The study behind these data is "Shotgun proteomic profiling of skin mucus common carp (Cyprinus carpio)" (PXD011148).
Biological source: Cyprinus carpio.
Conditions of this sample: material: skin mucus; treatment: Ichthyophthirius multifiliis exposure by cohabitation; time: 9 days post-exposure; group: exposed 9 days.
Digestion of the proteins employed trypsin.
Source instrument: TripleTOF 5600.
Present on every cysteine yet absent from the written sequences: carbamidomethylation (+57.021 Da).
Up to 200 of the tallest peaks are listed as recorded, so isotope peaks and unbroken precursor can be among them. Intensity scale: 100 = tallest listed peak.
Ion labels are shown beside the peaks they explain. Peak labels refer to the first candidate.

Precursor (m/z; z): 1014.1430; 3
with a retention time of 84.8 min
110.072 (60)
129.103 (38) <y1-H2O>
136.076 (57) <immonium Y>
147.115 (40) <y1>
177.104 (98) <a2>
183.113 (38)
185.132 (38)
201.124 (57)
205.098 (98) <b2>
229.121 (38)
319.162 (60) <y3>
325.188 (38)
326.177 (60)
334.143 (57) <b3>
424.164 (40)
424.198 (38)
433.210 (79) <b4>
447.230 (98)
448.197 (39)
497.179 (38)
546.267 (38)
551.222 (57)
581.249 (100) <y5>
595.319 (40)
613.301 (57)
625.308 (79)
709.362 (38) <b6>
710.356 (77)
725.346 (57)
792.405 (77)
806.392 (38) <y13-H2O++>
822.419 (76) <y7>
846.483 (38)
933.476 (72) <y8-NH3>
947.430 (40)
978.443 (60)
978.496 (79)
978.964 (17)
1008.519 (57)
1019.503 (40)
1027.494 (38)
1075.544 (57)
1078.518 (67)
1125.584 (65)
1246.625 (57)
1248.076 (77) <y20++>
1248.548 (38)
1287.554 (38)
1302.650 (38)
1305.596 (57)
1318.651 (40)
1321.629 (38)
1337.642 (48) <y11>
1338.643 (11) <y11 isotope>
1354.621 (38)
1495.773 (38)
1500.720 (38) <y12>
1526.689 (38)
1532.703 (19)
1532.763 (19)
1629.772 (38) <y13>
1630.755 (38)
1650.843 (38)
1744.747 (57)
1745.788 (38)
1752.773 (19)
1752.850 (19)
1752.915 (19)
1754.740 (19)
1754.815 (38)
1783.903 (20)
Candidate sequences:
1. GFEVLYM(ox)TEPIDEYCVQQLKDFDGK - confident, 99%
Molecular formula: C136H202N30O45S2
Theoretical neutral mass: 3039.3882 Da
Precursor mass error: +6.2 ppm
Backbone bonds with an ion: 12 of 24
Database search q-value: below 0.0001
Precursor neutral mass: 3039.407 Da
Order not shown by the fragments: G1-F2, M7-D12, C15-Q18, L19-K20, D21-F22, D23-G24